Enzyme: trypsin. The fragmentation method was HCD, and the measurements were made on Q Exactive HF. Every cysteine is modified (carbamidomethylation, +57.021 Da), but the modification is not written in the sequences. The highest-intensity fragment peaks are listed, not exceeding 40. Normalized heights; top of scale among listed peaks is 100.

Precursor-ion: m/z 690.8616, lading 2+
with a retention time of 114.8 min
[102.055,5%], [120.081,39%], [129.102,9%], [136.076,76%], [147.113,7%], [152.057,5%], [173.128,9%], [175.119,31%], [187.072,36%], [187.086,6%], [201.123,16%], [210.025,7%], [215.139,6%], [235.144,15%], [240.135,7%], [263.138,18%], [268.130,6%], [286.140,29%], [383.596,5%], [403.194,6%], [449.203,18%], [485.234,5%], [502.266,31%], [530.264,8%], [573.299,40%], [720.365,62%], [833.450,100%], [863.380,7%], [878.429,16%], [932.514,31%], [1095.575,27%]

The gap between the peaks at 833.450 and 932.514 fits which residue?
That is a gap of 99.064, so it matches valine (V) (residue mass 99.068).

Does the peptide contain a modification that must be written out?
Nope.

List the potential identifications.
EGVYVLFAPTER 99%

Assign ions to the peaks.
y1: 175.119
y4: 502.266
y5: 573.299
y6: 720.365
y7: 833.450
y8: 932.514
y9: 1095.575
b2: 187.072
b3: 286.140
b4: 449.203
y4-NH3: 485.234
b3-H2O: 268.130
b5-H2O: 530.264
a1: 102.055
internal VY-CO: 235.144
internal VY: 263.138
F immonium: 120.081
Y immonium: 136.076

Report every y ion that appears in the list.
y1, y4, y5, y6, y7, y8 and y9.

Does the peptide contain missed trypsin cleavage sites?
No.

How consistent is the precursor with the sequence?
Calculated m/z: 690.8615; error: +0.1 ppm.

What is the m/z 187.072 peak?
m/z 187.072 corresponds to b2, i.e. the first 2 residues (EG), charge 1+.